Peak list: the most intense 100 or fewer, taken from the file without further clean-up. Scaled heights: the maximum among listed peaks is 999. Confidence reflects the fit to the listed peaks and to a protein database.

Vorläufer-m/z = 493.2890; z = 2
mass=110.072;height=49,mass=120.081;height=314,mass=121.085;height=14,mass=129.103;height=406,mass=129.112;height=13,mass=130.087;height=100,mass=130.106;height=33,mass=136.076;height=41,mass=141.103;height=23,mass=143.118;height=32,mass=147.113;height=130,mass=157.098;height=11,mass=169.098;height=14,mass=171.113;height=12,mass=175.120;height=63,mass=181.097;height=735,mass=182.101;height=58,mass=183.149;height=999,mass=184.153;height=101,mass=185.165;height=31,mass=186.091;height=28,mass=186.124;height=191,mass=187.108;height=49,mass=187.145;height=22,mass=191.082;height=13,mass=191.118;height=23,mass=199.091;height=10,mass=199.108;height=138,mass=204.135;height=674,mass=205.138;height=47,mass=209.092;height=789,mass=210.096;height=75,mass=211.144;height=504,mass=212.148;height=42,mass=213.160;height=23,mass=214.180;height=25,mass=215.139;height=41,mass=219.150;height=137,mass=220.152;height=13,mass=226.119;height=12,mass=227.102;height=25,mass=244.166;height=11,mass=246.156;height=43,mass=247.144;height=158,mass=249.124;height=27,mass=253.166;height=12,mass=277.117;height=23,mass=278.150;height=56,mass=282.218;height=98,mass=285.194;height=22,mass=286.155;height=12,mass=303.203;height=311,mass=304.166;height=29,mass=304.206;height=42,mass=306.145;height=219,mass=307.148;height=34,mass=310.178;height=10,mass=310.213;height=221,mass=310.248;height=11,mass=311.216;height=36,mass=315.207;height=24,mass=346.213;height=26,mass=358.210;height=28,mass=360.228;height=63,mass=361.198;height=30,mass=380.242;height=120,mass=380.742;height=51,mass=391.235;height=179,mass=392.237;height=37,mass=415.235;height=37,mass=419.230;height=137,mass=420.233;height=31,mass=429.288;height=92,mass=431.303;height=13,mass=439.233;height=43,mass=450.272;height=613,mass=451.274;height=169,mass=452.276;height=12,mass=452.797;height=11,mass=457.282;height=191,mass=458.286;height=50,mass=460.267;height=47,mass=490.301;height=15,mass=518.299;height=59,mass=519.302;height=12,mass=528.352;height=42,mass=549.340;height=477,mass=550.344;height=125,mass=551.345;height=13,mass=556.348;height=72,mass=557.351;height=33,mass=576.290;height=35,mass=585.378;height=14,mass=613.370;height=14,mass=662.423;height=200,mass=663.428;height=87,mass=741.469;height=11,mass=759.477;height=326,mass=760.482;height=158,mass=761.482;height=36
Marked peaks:
147.11: y1
204.14: y2
303.20: y3
450.27: y4
549.34: y5
662.42: y6
759.48: y7
380.24: y7(2+)
227.10: b2
129.10: y1-H2O
130.09: y1-NH3
186.12: y2-H2O
187.11: y2-NH3
285.19: y3-H2O
209.09: b2-H2O
306.15: b3-H2O
419.23: b4-H2O
518.30: b5-H2O
199.11: a2
157.10: int. VG
183.15: int. PL-CO
185.17: int. LV-CO
211.14: int. PL
213.16: int. LV
219.15: int. VF-CO
247.14: int. VF
304.17: int. FVG
310.21: int. PLV
346.21: int. VFV
360.23: int. LVF
457.28: int. PLVF
556.35: int. PLVFV
613.37: int. PLVFVG
120.08: imm(F)
121.09: imm(F) 13C
130.11: y1-H2O 13C
184.15: int. PL-CO 13C
205.14: y2 13C
210.10: b2-H2O 13C
212.15: int. PL 13C
220.15: int. VF-CO 13C
304.21: y3 13C
307.15: b3-H2O 13C
311.22: int. PLV 13C
380.74: y7(2+) 13C
420.23: b4-H2O 13C
451.27: y4 13C
452.28: y4 13C2
458.29: int. PLVF 13C
519.30: b5-H2O 13C
550.34: y5 13C
551.35: y5 13C2
557.35: int. PLVFV 13C
663.43: y6 13C
760.48: y7 13C
761.48: y7 13C2
Proposed peptides:
* EPPLVFVGK [99%]
PTMs: none
Calculated monoisotopic mass: 984.5644 Da
Mass error: -1.0 ppm
Explained intensity: 81%
Cleavages seen: 7 of 8
From protein: Cytosol aminopeptidase (LAP3, P28838)
Location: 274-282
Protein's organism: Homo sapiens
Precursor neutral mass: 984.563 Da

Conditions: Organism of origin: Homo sapiens. Frag. method: HCD.